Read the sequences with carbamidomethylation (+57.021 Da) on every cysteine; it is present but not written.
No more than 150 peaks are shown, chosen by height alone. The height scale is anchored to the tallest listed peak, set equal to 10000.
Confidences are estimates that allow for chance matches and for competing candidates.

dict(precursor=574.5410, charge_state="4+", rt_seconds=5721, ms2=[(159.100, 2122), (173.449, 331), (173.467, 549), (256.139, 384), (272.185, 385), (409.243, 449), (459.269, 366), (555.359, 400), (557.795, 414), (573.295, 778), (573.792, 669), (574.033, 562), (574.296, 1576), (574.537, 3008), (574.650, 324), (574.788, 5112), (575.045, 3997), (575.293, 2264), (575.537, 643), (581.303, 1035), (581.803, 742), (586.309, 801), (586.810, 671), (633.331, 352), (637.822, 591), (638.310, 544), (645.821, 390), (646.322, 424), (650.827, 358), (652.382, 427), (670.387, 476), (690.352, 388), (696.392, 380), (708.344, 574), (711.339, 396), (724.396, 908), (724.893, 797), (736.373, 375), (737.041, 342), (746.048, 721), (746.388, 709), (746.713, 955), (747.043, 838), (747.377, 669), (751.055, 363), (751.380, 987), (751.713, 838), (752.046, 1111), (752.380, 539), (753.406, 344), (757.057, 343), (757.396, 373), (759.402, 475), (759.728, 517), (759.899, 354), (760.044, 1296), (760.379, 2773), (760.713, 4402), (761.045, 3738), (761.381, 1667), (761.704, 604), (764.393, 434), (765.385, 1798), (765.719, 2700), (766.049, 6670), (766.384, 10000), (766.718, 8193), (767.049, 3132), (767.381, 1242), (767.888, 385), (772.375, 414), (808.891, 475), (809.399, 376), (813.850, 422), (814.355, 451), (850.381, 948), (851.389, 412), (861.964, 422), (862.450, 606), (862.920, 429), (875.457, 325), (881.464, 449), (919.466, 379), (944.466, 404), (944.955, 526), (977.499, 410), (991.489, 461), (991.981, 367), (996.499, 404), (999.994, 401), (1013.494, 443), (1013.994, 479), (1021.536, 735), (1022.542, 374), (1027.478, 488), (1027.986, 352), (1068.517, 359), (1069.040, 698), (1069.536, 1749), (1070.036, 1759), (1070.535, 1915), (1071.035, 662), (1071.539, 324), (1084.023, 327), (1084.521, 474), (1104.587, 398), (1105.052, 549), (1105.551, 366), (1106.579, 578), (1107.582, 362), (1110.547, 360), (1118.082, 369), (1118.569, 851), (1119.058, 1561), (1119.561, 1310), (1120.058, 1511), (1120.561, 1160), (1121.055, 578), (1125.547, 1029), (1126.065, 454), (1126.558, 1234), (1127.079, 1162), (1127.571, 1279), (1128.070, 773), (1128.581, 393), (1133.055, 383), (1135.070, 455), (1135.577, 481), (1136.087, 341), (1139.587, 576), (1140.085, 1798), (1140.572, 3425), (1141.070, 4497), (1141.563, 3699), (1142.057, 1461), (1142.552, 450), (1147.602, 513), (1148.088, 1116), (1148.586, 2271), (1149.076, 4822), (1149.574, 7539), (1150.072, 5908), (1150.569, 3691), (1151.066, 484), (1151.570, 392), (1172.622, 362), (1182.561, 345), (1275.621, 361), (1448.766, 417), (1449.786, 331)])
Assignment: ILEPPEGQDEGVWKYEHLR - 0.99
Modifications: none; Formula: C104H155N27O32; Calculated monoisotopic mass: 2294.1331 Da; Error: +0.8 ppm; Backbone bonds with an ion: 9 of 18; Source protein: MOB-like protein phocein (Mob4, Q6PEB6); Measured neutral mass: 2294.135 Da; Residues the ladder does not order: I1-E6, V12-E16
Ion assignments:
766.384	parent^3+ 2nd isotope
766.718	parent^3+ 3rd isotope
766.049	parent^3+ isotope
574.788	parent^4+ isotope
574.537	parent^4+
765.719	parent^3+
159.100	z1
1070.535	c18^2+ 2nd isotope
1070.036	c18^2+ isotope
1069.536	c18^2+
586.309	z9^2+
586.810	z9^2+ isotope
1071.035	c18^2+ 3rd isotope
708.344	z11^2+
881.464	c8
409.243	z3
557.795	z8^2+
772.375	z12^2+
944.466	c16^2+
996.499	c9
272.185	z2
696.392	c6
1172.622	z9+H
650.827	z10^2+
1182.561	c11

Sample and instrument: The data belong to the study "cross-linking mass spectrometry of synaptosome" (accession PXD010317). Origin (species): Mus musculus. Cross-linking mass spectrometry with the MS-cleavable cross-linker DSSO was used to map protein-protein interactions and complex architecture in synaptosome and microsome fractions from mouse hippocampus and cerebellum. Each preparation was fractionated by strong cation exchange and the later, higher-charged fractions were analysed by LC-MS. Conditions of this sample: run type: fraction series; strain: C57BL/6; material: hippocampus; extract: synaptosome fraction; treatment: DSSO cross-linking; fraction: SCX fraction 18. Digestion of the proteins employed trypsin. Which instrument and fragmentation? LTQ Orbitrap Elite and ETD.